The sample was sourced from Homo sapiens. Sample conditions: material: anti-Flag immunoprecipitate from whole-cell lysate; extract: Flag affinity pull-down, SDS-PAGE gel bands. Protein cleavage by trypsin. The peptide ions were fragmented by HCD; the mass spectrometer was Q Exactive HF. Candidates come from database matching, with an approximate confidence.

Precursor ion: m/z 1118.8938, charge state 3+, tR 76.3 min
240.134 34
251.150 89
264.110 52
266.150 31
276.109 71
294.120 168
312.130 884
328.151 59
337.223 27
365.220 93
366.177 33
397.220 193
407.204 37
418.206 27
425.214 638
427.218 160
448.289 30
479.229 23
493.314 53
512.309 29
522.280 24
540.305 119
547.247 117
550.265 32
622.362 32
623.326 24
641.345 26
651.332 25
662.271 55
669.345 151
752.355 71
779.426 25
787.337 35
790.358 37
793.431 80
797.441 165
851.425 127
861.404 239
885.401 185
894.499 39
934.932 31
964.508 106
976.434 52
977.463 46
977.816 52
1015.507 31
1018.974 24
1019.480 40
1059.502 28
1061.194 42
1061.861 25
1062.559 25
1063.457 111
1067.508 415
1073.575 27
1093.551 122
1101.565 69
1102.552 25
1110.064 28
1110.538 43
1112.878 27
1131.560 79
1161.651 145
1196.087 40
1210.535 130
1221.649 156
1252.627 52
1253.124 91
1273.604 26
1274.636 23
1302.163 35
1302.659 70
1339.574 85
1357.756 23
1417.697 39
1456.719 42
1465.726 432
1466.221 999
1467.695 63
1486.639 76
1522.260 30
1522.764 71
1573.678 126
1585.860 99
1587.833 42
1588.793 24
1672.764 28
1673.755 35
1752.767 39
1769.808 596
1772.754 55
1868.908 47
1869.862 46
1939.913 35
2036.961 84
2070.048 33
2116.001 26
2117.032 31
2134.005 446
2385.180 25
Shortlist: {"SSHLPTEVIEKPPAVPVSFEFSDAKDENER": "99%"}
PTMs: none | Formula: C148H228N38O51 | Calculated mass: 3353.6416 Da | Precursor mass error: +5.4 ppm | Bonds covered: 24 of 29 | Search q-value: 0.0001 | From protein: Microtubule-associated protein 1B (MAP1B, P46821) | Protein's organism: Homo sapiens | Order not shown by the fragments: S1-H3, P5-T6, N28-R30
Fragment assignments: 251.15 -> int. HL, 266.15 -> int. PPA, 294.12 -> b3-H2O, 312.13 -> b3, 328.15 -> int. PTE, 365.22 -> int. PPAV, 397.22 -> a4, 407.20 -> b4-H2O, 418.21 -> y3, 425.21 -> b4, 427.22 -> int. PTEV, 540.31 -> int. PTEVI, 547.25 -> y4, 623.33 -> b6, 651.33 -> b12-NH3^2, 662.27 -> y5, 669.35 -> int. PTEVIE, 752.36 -> b7, 787.34 -> y13^2, 790.36 -> y6, 793.43 -> b15^2, 851.43 -> b8, 861.40 -> y7, 885.40 -> y15^2, 934.93 -> y16^2, 964.51 -> b9, 976.43 -> y8, 1018.97 -> y18^2, 1019.48 -> y18^2 iso1, 1063.46 -> y9, 1067.51 -> y19^2, 1093.55 -> b10, 1112.88 -> parent-H2O^3, 1131.56 -> y20^2, 1196.09 -> y21^2, 1210.54 -> y10, 1221.65 -> b11, 1252.63 -> y22^2, 1253.12 -> y22^2 iso1, 1274.64 -> b24-NH3^2, 1302.16 -> y23^2, 1302.66 -> y23^2 iso1, 1339.57 -> y11, 1456.72 -> y26-H2O^2, 1465.73 -> y26^2, 1466.22 -> y26^2 iso1, 1486.64 -> y12, 1522.26 -> y27^2, 1522.76 -> y27^2 iso1, 1573.68 -> y13, 1585.86 -> b15, 1672.76 -> y14, 1673.76 -> y14 iso1, 1752.77 -> y15-NH3, 1769.81 -> y15, 1939.91 -> y17, 2036.96 -> y18, 2116.00 -> y19-H2O, 2134.01 -> y19